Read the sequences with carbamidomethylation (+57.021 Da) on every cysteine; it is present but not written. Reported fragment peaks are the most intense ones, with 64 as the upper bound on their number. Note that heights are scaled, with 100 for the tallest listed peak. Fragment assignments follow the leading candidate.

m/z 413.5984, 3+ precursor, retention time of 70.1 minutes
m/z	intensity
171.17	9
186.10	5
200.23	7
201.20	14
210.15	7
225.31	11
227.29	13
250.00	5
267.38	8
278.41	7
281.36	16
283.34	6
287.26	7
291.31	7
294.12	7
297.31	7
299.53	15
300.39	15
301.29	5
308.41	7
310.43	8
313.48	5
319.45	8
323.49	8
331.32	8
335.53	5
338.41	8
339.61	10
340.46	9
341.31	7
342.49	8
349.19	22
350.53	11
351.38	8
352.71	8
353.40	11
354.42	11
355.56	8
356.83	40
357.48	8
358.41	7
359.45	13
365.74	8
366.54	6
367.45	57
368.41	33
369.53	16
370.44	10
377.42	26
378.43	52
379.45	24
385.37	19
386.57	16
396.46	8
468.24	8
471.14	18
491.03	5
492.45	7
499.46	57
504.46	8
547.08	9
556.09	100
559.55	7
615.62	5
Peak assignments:
471.14,y8^2
499.46,y9^2 +G
556.09,y10^2 +L
547.08,b10^2 or y10-18^2
Peptide call: KLGPLDKLNLK, good
PTMs: none | Mass error: -2.0 ppm | Matched intensity: 20% | From protein: Protein timeless (tim, P49021) | Species: Drosophila melanogaster | Observed mass: 1237.773 Da

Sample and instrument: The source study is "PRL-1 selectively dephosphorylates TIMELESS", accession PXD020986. Sample species: Drosophila melanogaster. The sample: strain: S2; material: cells, immunoprecipitated gel band. Digest: trypsin. Spectra were acquired by CID fragmentation; the instrument was LTQ Orbitrap Elite. Expect fragment mass errors of up to 0.5 m/z.